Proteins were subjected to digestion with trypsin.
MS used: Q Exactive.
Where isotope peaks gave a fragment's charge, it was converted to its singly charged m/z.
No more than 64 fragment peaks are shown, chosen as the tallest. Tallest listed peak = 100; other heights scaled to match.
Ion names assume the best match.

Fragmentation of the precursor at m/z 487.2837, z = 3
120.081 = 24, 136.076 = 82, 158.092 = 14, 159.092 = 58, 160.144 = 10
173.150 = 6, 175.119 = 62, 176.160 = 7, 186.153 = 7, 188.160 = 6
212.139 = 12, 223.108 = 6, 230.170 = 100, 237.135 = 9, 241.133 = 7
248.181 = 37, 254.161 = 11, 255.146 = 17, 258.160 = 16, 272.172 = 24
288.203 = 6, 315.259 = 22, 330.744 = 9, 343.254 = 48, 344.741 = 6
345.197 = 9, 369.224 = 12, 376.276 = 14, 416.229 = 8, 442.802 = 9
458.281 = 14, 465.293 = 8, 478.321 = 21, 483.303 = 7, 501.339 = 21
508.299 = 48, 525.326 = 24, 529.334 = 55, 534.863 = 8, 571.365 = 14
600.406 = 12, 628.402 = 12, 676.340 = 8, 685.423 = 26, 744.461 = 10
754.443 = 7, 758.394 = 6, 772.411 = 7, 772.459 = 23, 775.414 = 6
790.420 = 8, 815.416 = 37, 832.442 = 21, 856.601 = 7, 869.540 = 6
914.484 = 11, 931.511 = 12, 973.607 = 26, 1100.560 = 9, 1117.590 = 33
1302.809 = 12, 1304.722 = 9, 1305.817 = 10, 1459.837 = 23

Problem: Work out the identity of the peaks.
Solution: 136.076 immonium Y, 158.092 y1-17, 159.092 immonium W, 175.119 y1, 230.170 intact tag, 254.161 y2-18, 255.146 y2-17, 272.172 y2, 315.259 a1, 343.254 b1, 501.339 a2, 508.299 y4-17, 525.326 y4, 529.334 b2, 600.406 a3, 628.402 b3, 685.423 b4, 744.461 a5, 754.443 b5-18, 758.394 y6-17, 772.459 b5, 775.414 y6, 815.416 y7-17, 832.442 y7, 914.484 y8-17, 931.511 y8, 1100.560 y9-17, 1117.590 y9, 1459.837 precursor

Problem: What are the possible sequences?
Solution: [TMT6plex]-IWVGSYPRPR (0.99)

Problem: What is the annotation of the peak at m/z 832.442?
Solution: The ion at m/z 832.442 is y7, corresponding to the last 7 residues (GSYPRPR), charge 1+.

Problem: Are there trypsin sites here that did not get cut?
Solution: Zero.

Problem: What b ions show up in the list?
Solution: b1, b2, b3, b4 and b5.

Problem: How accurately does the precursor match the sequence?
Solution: Using the theoretical m/z of 487.2839, one obtains an error of -0.4 ppm.